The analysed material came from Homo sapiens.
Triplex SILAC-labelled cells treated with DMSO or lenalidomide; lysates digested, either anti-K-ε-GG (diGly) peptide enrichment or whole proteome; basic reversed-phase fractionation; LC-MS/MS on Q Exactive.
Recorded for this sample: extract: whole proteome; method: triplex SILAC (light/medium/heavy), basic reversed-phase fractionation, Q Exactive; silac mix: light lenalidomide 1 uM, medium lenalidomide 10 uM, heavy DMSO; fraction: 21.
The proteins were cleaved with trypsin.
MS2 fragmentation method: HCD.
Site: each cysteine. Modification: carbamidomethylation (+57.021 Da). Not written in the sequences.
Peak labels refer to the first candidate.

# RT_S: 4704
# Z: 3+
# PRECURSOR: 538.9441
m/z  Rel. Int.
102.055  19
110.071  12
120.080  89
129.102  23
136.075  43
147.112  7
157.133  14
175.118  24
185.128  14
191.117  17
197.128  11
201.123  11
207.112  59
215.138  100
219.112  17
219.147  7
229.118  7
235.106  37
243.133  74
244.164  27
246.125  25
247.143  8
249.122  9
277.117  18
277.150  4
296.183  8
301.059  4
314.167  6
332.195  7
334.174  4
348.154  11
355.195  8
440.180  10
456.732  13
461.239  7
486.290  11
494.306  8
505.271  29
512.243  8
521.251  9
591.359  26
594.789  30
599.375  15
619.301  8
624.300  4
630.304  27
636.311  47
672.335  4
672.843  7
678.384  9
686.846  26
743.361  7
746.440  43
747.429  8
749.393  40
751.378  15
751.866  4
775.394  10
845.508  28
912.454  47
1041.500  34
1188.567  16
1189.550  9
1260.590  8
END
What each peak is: y1 175.12, y4 505.27, y5 636.31, y6 749.39, y7 912.45, y7 2+ 456.73, y8 1041.50, y8 2+ 521.25, y9 1188.57, y9 2+ 594.79, y10 2+ 630.30, y11 2+ 686.85, b2 243.13, y8-H2O 2+ 512.24, a2 215.14, int LA-CO 157.13, int LA 185.13, int AF-CO 191.12, int AF 219.11, int FE-CO 249.12, int FE 277.12, int ELA 314.17, int LAF 332.20, int AFE 348.15, int FEY 440.18, int ELAF 461.24, imm E 102.06, imm F 120.08, imm Y 136.08
Best hit: LELAFEYLMSKDR (confidence 99%)
PTMs: none; Formula: C73H115N17O22S; Mass error: -1.1 ppm; Explained intensity: 62%; Bonds covered: 9 of 12; Residues the ladder does not order: L1-E2, S10-D12